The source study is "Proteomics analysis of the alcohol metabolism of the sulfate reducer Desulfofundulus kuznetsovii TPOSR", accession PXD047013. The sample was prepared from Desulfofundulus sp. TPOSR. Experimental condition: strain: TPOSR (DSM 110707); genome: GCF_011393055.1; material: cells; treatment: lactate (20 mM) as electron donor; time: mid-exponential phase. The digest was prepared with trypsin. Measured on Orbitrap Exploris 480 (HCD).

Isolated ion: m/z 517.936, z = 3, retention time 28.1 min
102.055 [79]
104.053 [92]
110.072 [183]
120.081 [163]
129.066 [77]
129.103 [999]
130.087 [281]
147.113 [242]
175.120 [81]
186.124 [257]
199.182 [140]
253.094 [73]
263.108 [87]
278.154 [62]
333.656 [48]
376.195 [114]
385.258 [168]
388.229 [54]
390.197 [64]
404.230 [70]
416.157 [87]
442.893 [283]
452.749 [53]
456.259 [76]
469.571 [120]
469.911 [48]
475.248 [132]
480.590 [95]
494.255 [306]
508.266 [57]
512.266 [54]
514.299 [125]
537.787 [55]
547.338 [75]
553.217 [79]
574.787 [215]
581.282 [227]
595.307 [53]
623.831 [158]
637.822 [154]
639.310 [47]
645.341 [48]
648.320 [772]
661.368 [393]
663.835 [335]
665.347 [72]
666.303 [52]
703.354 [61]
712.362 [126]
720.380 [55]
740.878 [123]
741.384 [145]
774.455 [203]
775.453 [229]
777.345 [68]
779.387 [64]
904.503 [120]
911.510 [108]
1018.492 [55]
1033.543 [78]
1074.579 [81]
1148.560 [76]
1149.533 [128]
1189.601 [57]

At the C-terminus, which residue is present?
Lysine (K)

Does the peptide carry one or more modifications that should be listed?
None.

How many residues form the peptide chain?
The peptide is 13 residues long.

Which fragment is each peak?
147.113: y1 +K
278.154: y2 +M
547.338: y4 +RL
775.453: y6 +LD
388.229: y6++
904.503: y7 +E
452.749: y7++
1033.543: y8 +E
1148.560: y9 +D
574.787: y9++
648.320: y10++ +F
712.362: y11++ +K
475.248: y11+++
740.878: y12++ +G
494.255: y12+++
129.066: b2 +AG
404.230: b4 +KF
777.345: b7 +DEE
581.282: b10++ +LDR
637.822: b11++ +L
703.354: b12++ +M
129.103: y1-H2O
130.087: y1-NH3
645.341: y5-NH3
508.266: y8-H2O++
639.310: y10-H2O++
512.266: prec-NH3+++
102.055: E immonium
104.053: M immonium
120.081: F immonium
741.384: y12++ isotope

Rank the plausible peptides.
AGKFDEELDRLMK [high]